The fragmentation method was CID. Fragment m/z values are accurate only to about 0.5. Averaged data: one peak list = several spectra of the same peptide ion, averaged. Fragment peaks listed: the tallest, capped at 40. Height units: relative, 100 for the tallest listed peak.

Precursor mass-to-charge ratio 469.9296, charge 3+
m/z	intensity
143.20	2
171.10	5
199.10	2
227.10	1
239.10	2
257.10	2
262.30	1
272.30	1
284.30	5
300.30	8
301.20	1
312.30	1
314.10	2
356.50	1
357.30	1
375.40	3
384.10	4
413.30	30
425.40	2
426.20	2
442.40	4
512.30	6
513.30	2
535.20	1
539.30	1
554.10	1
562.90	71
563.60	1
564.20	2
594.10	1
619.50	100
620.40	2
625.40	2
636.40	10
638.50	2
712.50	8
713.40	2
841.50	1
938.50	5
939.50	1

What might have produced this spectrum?
AVLWPESLHISR, very strong, 99%

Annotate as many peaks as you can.
a2+ at 143.20; b2+ at 171.10; b3+ at 284.30; y3+ at 375.40; y10+++ at 413.30; a4+ at 442.40; y4+ at 512.30; y4+ isotope at 513.30; y9++ at 562.90; y10++ at 619.50; y6+ at 712.50; y6+ isotope at 713.40; y7+ at 841.50; y8+ at 938.50; y8+ isotope at 939.50

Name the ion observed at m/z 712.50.
Peak at m/z 712.50, assigned y6+: the last 6 residues (SLHISR), charge 1+.

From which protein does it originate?
Leucyl/phenylalanyl-tRNA--protein transferase (aat, P0A8P1), residues 65 to 76.